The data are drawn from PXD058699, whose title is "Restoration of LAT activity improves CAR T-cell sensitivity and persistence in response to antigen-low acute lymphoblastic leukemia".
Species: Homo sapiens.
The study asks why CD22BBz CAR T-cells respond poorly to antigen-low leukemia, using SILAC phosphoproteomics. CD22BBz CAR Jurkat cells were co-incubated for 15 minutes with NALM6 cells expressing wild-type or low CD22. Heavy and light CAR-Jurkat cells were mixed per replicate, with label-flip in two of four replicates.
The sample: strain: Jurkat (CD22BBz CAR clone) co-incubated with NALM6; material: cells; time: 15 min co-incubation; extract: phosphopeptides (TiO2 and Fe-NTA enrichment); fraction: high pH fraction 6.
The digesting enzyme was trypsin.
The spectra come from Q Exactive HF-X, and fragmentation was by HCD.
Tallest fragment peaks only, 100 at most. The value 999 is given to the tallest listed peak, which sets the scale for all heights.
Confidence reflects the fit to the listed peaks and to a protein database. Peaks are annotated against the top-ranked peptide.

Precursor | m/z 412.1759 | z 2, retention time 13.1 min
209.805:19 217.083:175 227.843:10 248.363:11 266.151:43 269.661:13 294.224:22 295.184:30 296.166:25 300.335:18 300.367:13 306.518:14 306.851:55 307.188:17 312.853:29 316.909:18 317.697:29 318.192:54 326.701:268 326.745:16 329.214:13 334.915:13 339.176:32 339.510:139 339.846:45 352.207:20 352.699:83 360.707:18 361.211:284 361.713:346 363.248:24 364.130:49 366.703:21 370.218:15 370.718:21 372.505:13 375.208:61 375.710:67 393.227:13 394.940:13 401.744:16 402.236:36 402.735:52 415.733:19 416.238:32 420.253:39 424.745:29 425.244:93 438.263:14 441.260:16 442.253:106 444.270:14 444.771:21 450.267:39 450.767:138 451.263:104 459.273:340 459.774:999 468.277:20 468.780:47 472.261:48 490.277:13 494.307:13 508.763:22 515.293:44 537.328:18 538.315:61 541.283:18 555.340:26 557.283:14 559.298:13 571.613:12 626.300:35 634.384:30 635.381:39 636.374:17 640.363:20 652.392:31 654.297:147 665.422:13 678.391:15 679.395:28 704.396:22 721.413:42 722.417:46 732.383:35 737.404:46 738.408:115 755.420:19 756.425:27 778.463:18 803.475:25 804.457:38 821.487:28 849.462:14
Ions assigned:
* 295.184 = y3
* 442.253 = y4
* 557.283 = y5
* 626.300 = y6-H3PO4
First choice: VS(ph)DFGGR(+6)
Probability: 0.65
Other possibilities: another sequence or form 0.35
Measured neutral mass: 822.337 Da